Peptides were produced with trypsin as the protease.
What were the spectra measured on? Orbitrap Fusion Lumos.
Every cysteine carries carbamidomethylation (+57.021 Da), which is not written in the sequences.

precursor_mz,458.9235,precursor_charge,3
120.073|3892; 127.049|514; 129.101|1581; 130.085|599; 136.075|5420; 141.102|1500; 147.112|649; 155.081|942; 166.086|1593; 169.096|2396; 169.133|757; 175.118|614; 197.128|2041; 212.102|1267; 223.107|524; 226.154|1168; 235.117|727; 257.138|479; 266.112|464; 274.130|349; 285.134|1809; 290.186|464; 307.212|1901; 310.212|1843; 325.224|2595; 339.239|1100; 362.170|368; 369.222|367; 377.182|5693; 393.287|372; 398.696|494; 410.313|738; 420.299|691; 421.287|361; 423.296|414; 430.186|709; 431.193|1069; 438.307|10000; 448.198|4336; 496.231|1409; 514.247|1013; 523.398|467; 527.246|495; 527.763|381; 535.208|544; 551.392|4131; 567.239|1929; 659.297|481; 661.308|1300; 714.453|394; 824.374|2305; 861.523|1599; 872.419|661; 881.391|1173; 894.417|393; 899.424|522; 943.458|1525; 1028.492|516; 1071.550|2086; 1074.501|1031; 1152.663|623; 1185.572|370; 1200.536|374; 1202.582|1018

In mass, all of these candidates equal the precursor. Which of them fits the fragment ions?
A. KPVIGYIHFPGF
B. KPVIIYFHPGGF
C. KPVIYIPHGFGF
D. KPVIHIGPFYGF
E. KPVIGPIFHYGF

The answer is KPVIIYFHPGGF, option B.

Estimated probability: 0.99
Peak labels:
ion	m/z
Imm-Y	136.075
int(PG)	155.081
y1+	166.086
int(PV-CO)	169.133
int(PV)	197.128
int(PGG)	212.102
y2+	223.107
b2+	226.154
int(HP)	235.117
int(FH-CO)	257.138
int(FH)	285.134
b3-H2O+	307.212
int(PVI)	310.212
b3+	325.224
y4+	377.182
a4+	410.313
b4-H2O+	420.299
b4-NH3+	421.287
int(PVII)	423.296
b4+	438.307
int(YFH)	448.198
y5+	514.247
a5+	523.398
b5+	551.392
y6+	661.308
b6+	714.453
y7+	824.374
b7+	861.523
b10+	1152.663